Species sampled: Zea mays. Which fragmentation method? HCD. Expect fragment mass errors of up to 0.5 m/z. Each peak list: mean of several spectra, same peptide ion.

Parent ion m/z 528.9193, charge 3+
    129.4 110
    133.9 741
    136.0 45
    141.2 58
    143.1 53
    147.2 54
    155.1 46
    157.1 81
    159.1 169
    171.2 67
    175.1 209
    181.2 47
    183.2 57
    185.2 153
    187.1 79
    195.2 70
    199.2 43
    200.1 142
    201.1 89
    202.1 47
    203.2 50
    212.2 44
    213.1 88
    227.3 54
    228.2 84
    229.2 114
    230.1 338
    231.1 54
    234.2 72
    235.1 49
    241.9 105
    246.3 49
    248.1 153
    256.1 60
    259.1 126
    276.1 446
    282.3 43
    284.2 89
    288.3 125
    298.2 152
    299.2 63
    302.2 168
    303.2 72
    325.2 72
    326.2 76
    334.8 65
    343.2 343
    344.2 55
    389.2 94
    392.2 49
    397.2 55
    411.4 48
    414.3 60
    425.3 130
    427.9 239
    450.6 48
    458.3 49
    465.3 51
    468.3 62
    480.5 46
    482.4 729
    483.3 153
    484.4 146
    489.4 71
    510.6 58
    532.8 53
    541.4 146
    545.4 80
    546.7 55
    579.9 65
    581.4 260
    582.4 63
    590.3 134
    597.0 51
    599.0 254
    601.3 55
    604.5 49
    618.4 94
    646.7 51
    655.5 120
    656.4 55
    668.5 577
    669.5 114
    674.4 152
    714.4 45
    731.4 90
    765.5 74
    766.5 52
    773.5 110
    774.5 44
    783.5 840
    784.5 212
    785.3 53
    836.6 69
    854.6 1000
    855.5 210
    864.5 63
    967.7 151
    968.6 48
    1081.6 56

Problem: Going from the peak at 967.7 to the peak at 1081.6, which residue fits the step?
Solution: Gap of 113.9 observed, consistent with residue mass 114.0 for asparagine (N).

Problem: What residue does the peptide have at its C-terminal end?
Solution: R, arginine.

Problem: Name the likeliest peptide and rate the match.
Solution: DC[Carbamidomethyl]LDNLADSVGHLR
Conf.: 99%

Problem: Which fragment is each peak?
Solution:
- y1-H2O, 157.1
- y1, 175.1
- y4++, 241.9
- a2, 248.1
- b2, 276.1
- y2, 288.3
- b3, 389.2
- y7++, 392.2
- y3, 425.3
- y8++, 427.9
- y4-NH3, 465.3
- y4, 482.4
- y4 13C, 483.3
- y10++, 541.4
- y5, 581.4
- y5 13C, 582.4
- y11++, 599.0
- b5-NH3, 601.3
- b5, 618.4
- y12++, 655.5
- y6, 668.5
- y6 13C, 669.5
- b6, 731.4
- y7, 783.5
- y7 13C, 784.5
- y8, 854.6
- y8 13C, 855.5
- y9, 967.7
- y9 13C, 968.6
- y10, 1081.6

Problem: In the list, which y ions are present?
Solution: y1, y2, y3, y4, y5, y6, y7, y8, y9, y10, y11 and y12.